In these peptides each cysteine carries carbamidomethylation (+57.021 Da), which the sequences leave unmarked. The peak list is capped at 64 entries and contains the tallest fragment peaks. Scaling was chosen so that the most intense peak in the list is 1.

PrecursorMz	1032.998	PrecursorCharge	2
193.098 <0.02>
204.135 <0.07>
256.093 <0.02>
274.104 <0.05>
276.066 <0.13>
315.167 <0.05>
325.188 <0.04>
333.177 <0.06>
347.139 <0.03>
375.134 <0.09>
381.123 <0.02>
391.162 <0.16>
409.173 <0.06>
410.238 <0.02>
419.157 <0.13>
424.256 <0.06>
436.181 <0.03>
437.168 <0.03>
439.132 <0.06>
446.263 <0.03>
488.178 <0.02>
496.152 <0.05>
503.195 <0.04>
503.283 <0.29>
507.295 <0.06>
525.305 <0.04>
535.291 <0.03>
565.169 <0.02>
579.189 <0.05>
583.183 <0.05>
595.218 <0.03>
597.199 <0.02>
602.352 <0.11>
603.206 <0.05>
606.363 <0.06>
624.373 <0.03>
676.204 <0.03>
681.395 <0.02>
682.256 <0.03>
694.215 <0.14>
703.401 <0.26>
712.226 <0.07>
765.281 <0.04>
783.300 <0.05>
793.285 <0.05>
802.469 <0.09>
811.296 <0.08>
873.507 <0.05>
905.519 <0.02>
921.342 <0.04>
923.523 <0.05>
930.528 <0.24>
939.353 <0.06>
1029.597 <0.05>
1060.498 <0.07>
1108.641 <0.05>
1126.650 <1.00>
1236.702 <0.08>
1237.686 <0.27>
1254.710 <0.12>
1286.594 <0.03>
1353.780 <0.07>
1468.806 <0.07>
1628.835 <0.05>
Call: ESGYCDVQPVGAVTVGLEGK - 99%
Modifications: only the fixed ones
Elemental formula: C88H141N23O32S
Bond coverage: 16 of 19
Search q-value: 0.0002
Protein: Dihydroorotase (pyrC, A0ABY3ZA97)
Residues: 111-130
Organism: Streptomyces rimosus
Precursor neutral mass: 2063.981 Da
Ions assigned: 204.135 is y2 | 256.093 is b3-H2O | 274.104 is b3 | 276.066 is int CD | 315.167 is y3-H2O | 325.188 is int VQP | 333.177 is y3 | 375.134 is int CDV | 381.123 is int GYC | 409.173 is a4 | 419.157 is b4-H2O | 424.256 is int VQPV | 437.168 is b4 | 439.132 is int YCD | 446.263 is y4 | 496.152 is int GYCD | 503.195 is int CDVQ | 503.283 is y5 | 525.305 is int PVGAVT | 579.189 is b5-H2O | 597.199 is b5 | 602.352 is y6 | 694.215 is b6-H2O | 703.401 is y7 | 712.226 is b6 | 783.300 is a7 | 793.285 is b7-H2O | 802.469 is y8 | 811.296 is b7 | 873.507 is y9 | 921.342 is b8-H2O | 930.528 is y10 | 939.353 is b8 | 1029.597 is y11 | 1108.641 is y12-H2O | 1126.650 is y12 | 1236.702 is y13-H2O | 1237.686 is y13-NH3 | 1254.710 is y13 | 1353.780 is y14 | 1468.806 is y15 | 1628.835 is y16

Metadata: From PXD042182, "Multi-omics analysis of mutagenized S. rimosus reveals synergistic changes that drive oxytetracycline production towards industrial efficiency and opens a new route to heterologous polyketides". Organism(s): Streptomyces rimosus subsp. rimosus. Protein digestion was performed with trypsin. The measurements were made on Q Exactive HF. Fragments with a clear isotope pattern were recalculated as singly charged ions.